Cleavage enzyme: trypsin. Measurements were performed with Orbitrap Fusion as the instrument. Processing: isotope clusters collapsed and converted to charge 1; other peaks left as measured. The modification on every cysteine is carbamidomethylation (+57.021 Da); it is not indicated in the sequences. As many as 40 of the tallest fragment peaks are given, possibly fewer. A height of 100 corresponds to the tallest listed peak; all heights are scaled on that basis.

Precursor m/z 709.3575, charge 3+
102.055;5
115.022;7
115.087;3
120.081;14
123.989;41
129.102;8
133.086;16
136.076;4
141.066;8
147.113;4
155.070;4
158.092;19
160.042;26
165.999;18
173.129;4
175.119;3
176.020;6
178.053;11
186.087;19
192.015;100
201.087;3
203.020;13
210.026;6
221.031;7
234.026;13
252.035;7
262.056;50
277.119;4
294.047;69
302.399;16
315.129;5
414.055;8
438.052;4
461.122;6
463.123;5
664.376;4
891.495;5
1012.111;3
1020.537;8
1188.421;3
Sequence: NAEFMSLAEIEGGIANFGKK
ID confidence: 0.90
PTMs: none | Chemical formula: C94H148N24O30S | Precursor error: -0.3 ppm | Explained intensity: 16% | Measured neutral mass: 2125.051 Da
Fragment ions:
| m/z | ion |
|---|---|
| 102.055 | immonium E |
| 120.081 | immonium F |
| 129.102 | y1-H2O |
| 147.113 | y1 |
| 158.092 | a2 |
| 186.087 | b2 |
| 315.129 | b3 |
| 664.376 | y6 |
| 891.495 | y9 |
| 1020.537 | y10 |